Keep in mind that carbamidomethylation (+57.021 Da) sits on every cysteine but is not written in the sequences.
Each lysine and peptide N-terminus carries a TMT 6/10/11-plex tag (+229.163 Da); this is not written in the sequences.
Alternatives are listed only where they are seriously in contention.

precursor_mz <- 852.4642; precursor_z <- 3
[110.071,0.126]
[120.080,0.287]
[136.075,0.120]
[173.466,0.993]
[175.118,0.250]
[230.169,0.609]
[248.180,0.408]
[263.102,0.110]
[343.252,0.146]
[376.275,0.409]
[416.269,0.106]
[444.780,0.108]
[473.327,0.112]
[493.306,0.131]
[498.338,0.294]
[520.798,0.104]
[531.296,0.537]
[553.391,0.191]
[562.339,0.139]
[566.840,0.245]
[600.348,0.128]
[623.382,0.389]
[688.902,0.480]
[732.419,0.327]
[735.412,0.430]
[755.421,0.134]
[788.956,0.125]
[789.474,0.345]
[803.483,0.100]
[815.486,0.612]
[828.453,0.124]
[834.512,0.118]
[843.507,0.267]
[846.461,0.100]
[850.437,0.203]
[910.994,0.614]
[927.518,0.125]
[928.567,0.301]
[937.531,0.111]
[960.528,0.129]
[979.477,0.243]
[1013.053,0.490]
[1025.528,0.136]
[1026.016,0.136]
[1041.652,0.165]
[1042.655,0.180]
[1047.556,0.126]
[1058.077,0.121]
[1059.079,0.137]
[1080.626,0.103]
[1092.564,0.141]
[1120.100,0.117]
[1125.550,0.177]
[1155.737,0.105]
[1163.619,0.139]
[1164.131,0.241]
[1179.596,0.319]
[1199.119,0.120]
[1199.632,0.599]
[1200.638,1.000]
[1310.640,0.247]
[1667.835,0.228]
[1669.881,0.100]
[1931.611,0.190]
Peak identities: b12(2+) (910.994) | intact tag (230.169) | b3 (531.296) | y16(2+) (1013.053) | b8(2+) (688.902) | y7 (735.412) | b7(2+) (623.382) | b9(2+) (732.419) | y11 (1179.596) | imm. F (120.080) | y1 (175.118) | y12 (1310.640) | b6(2+) (566.840) | y9 (979.477) | y15 (1667.835) | y8 (850.437) | y10 (1092.564) | b5(2+) (493.306) | b13(2+) (960.528) | b10(2+) (788.956) | y18(2+) (1120.100) | b4(2+) (444.780) | b2 (416.269) | prec-18(3+) (846.461)
Peptide call: SVDKPFLMSIEDVFSIGGR, probability 0.99
Monoisotopic mass: 2554.3871 Da
Error: -6.4 ppm
Cleavages seen: 14 of 18
Protein: Elongation factor Tu (CTHT_0065730, G0SGB5)
Precursor neutral mass: 2554.371 Da

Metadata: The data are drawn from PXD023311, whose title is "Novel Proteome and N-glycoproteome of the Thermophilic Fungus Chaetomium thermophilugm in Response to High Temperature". The sample derives from Thermochaetoides thermophila. The sample: strain: CGMCC 3.17990; material: mycelium; medium: CCM medium; time: 3 days growth; temperature: 30, 50 and 55 °C mixed in one TMT set; fraction: 18. Cleavage enzyme: trypsin. The instrument was Q Exactive Plus, and the fragmentation method was HCD.